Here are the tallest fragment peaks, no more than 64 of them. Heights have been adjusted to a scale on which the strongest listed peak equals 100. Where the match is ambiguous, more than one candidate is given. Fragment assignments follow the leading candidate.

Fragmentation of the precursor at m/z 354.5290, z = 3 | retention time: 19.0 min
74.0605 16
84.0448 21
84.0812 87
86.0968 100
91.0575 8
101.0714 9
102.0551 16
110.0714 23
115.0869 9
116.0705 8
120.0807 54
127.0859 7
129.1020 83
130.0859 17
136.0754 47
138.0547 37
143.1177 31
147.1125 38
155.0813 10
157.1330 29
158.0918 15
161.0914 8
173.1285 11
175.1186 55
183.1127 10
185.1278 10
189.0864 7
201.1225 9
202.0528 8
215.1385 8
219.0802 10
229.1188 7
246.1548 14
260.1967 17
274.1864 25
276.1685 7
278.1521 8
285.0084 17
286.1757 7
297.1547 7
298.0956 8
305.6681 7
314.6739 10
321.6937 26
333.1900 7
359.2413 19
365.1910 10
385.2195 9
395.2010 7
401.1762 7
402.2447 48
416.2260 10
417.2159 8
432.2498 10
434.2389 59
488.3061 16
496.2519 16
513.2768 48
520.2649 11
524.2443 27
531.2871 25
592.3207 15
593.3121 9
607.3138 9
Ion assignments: 84.0812 is K-NH3 immonium, 434.2389 is b4, 175.1186 is y1, 120.0807 is F immonium, 402.2447 is y3, 513.2768 is b5-H2O, 274.1864 is y2, 531.2871 is b5, 84.0448 is E-H2O immonium, 74.0605 is T immonium, 102.0551 is E immonium, 158.0918 is y1-NH3, 314.6739 is y5 2+, 416.2260 is b4-H2O, 101.0714 is Q immonium, 385.2195 is y3-NH3, 417.2159 is b4-NH3, 276.1685 is b2, 305.6681 is y5-H2O 2+
Sequence: KFTGPEQVR, near certain
Modifications: none; Molecular formula: C47H76N14O14; Calculated monoisotopic mass: 1060.5665 Da; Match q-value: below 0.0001; Order not fixed by the main ion series: K1-F2, T3-G4

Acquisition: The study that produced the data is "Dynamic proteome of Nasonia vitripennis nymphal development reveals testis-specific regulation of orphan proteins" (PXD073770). Source organism: Nasonia vitripennis. The protease used was trypsin. Instrument = Q Exactive HF.